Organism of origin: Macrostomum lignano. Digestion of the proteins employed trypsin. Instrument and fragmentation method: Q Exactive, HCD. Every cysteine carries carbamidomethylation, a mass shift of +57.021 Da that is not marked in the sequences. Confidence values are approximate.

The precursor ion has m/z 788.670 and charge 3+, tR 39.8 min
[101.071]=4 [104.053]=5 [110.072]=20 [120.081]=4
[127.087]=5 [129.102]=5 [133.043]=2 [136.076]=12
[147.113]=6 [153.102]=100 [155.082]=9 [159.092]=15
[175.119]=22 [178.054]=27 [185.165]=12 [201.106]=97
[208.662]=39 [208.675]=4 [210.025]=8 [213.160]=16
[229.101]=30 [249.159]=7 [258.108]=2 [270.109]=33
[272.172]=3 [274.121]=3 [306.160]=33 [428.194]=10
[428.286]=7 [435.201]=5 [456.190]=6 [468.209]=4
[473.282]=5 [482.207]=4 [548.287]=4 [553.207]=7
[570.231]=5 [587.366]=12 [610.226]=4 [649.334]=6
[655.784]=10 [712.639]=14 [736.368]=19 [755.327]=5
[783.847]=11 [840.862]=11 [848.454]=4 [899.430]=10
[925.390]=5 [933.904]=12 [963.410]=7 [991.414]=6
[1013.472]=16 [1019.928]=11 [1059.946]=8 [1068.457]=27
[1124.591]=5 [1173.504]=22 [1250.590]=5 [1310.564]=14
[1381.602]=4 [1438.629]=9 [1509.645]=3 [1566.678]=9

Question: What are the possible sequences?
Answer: PMPGDWNGAGAHCNYSTLEMR
Reliability: high
Runners-up: none in contention

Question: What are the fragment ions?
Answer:
m/z 104.053: immonium M
m/z 110.072: immonium H
m/z 127.087: int PG-CO
m/z 133.043: immonium C(cam)
m/z 136.076: immonium Y
m/z 155.082: int PG
m/z 159.092: immonium W
m/z 175.119: y1
m/z 201.106: a2
m/z 229.101: b2
m/z 270.109: int PGD
m/z 306.160: y2
m/z 435.201: y3
m/z 456.190: int PGDW
m/z 548.287: y4
m/z 570.231: int PGDWN
m/z 649.334: y5
m/z 655.784: y10 2+
m/z 712.639: y19 3+
m/z 736.368: y6
m/z 755.327: y13 2+
m/z 783.847: y14 2+
m/z 840.862: y15 2+
m/z 899.430: y7
m/z 925.390: y16-NH3 2+
m/z 933.904: y16 2+
m/z 991.414: y17 2+
m/z 1013.472: y8
m/z 1019.928: y18 2+
m/z 1059.946: y19-NH3 2+
m/z 1068.457: y19 2+
m/z 1173.504: y9
m/z 1310.564: y10
m/z 1381.602: y11
m/z 1438.629: y12
m/z 1566.678: y14